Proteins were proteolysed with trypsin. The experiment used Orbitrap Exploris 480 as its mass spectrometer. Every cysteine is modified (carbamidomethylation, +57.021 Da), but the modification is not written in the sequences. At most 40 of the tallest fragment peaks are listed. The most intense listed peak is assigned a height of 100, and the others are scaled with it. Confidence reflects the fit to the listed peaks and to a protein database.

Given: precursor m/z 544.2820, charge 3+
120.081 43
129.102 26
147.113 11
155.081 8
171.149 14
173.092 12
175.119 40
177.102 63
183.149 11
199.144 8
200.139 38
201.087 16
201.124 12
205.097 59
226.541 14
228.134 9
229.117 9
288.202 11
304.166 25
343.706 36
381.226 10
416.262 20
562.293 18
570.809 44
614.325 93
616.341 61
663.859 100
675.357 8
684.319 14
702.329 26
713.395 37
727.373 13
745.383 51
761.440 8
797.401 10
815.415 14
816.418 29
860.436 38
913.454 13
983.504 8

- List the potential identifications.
  EKIESDLAEAEQLR
How sure: 0.99
Alternatives: none in contention

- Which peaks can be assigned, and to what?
  175.12 -> y_1; 288.20 -> y_2; 416.26 -> y_3; 616.34 -> y_5; 745.38 -> y_6; 816.42 -> y_7; 702.33 -> b_6; 815.42 -> b_7; 727.37 -> y_6-H2O; 684.32 -> b_6-H2O; 797.40 -> b_7-H2O

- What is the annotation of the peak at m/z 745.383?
  The signal at m/z 745.383 corresponds to y_6, namely the last 6 residues (EAEQLR), charge 1+.